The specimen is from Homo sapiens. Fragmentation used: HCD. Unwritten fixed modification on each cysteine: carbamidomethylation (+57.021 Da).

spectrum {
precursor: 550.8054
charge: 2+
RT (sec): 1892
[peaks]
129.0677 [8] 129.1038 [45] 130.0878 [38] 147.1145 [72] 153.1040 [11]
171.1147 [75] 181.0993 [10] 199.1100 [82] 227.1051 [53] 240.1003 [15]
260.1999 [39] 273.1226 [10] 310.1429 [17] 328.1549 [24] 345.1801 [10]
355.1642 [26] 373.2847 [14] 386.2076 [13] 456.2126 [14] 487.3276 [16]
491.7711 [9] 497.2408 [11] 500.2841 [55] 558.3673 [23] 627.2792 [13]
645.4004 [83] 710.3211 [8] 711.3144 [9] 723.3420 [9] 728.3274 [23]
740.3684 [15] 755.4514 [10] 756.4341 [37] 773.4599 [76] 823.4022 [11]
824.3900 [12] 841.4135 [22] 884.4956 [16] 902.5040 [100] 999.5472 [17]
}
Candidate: TPEQSANLLK
Confidence: 99%
Mods: none
Precursor mass error: +8.1 ppm
Cleavages seen: 9 of 9
Source protein: Leucine carboxyl methyltransferase 1 (LCMT1, Q9UIC8)
Location: 205-214
Species: Homo sapiens
Measured neutral mass: 1099.596 Da
Residues the ladder does not order: none
Annotated peaks:
- 902.5040: y8
- 645.4004: y6
- 199.1100: b2
- 773.4599: y7
- 171.1147: a2
- 147.1145: y1
- 500.2841: y9^2+
- 227.1051: internal-PE
- 129.1038: y1-H2O
- 260.1999: y2
- 130.0878: y1-NH3
- 756.4341: y7-NH3
- 355.1642: internal-PEQ
- 328.1549: b3
- 558.3673: y5
- 728.3274: b7
- 841.4135: b8
- 310.1429: b3-H2O
- 487.3276: y4
- 884.4956: y8-H2O
- 456.2126: b4
- 373.2847: y3
- 627.2792: internal-PEQSAN
- 386.2076: internal-SANL
- 824.3900: b8-NH3
- 823.4022: b8-H2O
- 181.0993: b2-H2O
- 755.4514: y7-H2O
- 273.1226: internal-SAN
- 491.7711: y9-NH3^2+
- 710.3211: b7-H2O